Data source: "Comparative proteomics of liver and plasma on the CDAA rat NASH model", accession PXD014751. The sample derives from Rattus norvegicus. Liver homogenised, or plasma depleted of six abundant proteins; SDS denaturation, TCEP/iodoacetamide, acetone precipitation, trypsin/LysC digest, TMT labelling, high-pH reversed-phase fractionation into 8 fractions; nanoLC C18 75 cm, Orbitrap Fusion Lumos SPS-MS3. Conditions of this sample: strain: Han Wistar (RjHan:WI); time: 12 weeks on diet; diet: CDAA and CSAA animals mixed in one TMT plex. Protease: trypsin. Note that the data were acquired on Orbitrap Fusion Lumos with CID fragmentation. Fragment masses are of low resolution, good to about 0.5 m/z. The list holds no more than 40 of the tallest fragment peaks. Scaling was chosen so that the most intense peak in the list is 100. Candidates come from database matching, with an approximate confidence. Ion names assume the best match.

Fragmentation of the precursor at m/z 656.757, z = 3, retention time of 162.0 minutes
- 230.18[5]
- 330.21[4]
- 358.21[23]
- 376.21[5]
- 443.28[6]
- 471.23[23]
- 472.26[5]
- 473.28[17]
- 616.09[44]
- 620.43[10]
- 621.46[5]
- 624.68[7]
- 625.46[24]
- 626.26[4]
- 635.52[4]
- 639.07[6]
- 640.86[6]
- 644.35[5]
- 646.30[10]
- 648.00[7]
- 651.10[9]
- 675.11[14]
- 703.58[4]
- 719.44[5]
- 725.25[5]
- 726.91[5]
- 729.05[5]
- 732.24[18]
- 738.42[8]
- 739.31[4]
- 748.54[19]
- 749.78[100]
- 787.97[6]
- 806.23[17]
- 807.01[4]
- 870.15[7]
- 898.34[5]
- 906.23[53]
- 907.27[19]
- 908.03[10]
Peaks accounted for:
376.21  y1
473.28  y2
620.43  y3
719.44  y4
616.09  y7^2
749.78  y10^2
806.23  y11^2
358.21  b1
471.23  b2
738.42  b5
675.11  b9^2
748.54  b10^2
787.97  b11-18^2
330.21  a1
443.28  a2
625.46  b4 or b8^2
651.10  precursor-18^3
472.26  b2 isotope
621.46  y3 isotope
739.31  b5 isotope
Assignment: (+229.16)-QIPGLPGK(+229.16)VFPK(+229.16), 0.99
Theoretical neutral mass: 1967.2540 Da | Intensity explained: 65% | Bonds covered: 7 of 11 | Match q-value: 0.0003 | Peptide ends: one end was not made by the enzyme